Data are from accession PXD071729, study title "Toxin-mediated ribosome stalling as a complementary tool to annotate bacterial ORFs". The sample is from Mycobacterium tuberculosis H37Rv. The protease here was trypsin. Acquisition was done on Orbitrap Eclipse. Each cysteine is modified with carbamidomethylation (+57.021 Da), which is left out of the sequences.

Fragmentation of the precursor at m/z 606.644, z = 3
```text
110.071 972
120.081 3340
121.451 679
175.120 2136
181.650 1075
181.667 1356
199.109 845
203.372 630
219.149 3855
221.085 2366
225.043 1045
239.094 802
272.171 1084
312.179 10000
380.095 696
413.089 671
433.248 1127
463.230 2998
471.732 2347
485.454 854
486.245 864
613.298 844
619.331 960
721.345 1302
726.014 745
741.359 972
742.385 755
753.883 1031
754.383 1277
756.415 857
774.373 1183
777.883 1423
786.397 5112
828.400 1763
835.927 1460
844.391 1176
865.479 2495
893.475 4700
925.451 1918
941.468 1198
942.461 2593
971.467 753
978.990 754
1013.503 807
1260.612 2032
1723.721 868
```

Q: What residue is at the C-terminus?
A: Arginine, R.

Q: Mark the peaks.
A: 175.120 -> y1 +R; 312.179 -> y2 +H; 613.298 -> y5 +SVD; 741.359 -> y6 +Q; 828.400 -> y7 +S; 925.451 -> y8 +P; 463.230 -> y8^2; 786.397 -> y14^2; 835.927 -> y15^2 +V; 756.415 -> b7; 893.475 -> b8 +H; 753.883 -> b14^2; 777.883 -> y14-NH3^2; 219.149 -> a2; 865.479 -> a8; 110.071 -> immonium H; 120.081 -> immonium F; 754.383 -> b14^2 iso1

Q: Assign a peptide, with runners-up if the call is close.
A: FVAGRPQHPSQSVDHR (99%)